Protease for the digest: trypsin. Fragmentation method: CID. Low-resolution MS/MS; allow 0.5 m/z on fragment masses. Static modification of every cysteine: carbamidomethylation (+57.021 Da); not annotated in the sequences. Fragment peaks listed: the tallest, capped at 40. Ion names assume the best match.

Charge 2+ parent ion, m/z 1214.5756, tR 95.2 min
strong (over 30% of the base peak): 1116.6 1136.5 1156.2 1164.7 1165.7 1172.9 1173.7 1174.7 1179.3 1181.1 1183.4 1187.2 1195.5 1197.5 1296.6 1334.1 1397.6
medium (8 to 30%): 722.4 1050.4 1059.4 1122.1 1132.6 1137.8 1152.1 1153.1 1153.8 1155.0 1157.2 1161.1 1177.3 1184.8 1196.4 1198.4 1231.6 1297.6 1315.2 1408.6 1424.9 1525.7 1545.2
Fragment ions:
  722.4 y6
  1050.4 y9 +DNV
  1197.5 y10 +M[+15.9949]
  1296.6 y11 +V
  1397.6 y12 +T
  1525.7 y14 +GA
  1122.1 y20^2+
  1132.6 b11
  1231.6 b12 +V
  1198.4 y10 iso1
  1297.6 y11 iso1
Peptide call: NALDFNDLGATVM[+15.9949]DNVTEFLGR
Confidence: 0.90
Modified residues: oxidation on M13 | Chemical formula: C104H162N28O37S | Monoisotopic mass: 2427.1376 Da | Error: -0.4 ppm | Bonds covered: 7 of 21 | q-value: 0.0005 | Precursor neutral mass: 2427.137 Da | Stretches of unproven order: N1-A2, L3-L8, G9-A10, D14-V16, T17-R22